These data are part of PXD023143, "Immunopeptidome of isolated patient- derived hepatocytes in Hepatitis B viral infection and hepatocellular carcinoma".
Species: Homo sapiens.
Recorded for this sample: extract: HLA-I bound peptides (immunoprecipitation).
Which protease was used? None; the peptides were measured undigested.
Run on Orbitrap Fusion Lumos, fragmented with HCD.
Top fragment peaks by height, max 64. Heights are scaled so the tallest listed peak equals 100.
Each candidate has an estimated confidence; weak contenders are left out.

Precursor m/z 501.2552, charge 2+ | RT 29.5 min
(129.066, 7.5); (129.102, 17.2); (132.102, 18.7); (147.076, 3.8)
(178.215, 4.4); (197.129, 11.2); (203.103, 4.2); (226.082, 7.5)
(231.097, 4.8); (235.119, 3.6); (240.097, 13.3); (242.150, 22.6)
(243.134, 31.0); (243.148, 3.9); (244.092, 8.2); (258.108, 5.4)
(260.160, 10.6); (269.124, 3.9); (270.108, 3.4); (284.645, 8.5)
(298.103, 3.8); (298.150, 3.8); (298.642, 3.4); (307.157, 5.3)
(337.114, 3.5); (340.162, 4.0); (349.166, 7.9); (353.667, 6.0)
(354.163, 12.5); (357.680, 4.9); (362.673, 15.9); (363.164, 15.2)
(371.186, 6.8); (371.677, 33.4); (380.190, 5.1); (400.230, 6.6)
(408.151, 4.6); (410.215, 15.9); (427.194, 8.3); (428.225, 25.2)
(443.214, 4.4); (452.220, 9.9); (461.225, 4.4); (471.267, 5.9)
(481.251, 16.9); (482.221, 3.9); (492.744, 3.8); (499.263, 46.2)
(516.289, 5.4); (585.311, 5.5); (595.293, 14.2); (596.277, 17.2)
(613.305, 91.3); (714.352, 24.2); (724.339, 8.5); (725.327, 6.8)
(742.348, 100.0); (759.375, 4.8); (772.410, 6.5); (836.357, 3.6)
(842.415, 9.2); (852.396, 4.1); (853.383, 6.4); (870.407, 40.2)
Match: ERAAANEQL
Confidence: secure
PTMs: none; Elemental formula: C40H68N14O16; Monoisotopic mass: 1000.4938 Da; Backbone bonds with an ion: 5 of 8; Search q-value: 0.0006; Protein: MICOS complex subunit MIC19 (CHCHD3, Q9NX63); Residues: 94-102; Taxon: Homo sapiens; Order taken from the database: E1-A4
What each peak is:
- 132.102: y1
- 260.160: y2
- 428.225: b4
- 499.263: b5
- 613.305: b6
- 307.157: b6(2+)
- 742.348: b7
- 371.677: b7(2+)
- 870.407: b8
- 242.150: y2-H2O
- 243.134: y2-NH3
- 269.124: b2-NH3
- 340.162: b3-NH3
- 410.215: b4-H2O
- 481.251: b5-H2O
- 595.293: b6-H2O
- 596.277: b6-NH3
- 298.150: b6-H2O(2+)
- 298.642: b6-NH3(2+)
- 724.339: b7-H2O
- 725.327: b7-NH3
- 362.673: b7-H2O(2+)
- 363.164: b7-NH3(2+)
- 852.396: b8-H2O
- 853.383: b8-NH3
- 427.194: b8-NH3(2+)
- 400.230: a4
- 471.267: a5
- 585.311: a6
- 714.352: a7
- 842.415: a8
- 492.744: prec-NH3(2+)
- 226.082: internal-NE-H2O
- 240.097: internal-EQ-H2O
- 244.092: internal-NE
- 258.108: internal-EQ